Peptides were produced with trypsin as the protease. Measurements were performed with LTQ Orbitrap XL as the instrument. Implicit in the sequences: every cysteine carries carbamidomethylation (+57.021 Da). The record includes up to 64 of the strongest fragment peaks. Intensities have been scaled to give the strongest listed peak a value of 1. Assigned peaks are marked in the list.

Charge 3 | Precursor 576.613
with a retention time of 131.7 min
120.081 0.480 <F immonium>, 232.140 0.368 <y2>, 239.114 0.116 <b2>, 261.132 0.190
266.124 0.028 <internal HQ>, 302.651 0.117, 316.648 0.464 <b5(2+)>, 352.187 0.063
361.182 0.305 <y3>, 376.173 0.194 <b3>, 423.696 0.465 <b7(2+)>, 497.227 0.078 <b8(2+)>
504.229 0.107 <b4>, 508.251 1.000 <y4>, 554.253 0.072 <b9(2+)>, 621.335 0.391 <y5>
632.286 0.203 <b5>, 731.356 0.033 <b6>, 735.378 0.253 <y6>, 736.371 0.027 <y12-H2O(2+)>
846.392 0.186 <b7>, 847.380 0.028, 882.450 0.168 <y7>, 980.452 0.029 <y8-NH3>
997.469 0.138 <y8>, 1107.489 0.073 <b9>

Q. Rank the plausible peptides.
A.
1. THHQQVDFNIFEGR (99%)

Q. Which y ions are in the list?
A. y2, y3, y4, y5, y6, y7 and y8.

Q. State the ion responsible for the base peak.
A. m/z 508.251 represents y4, namely the last 4 residues (FEGR), charge 1+.

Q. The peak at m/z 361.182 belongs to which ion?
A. What appears at m/z 361.182 is y3, namely the last 3 residues (EGR), charge 1+.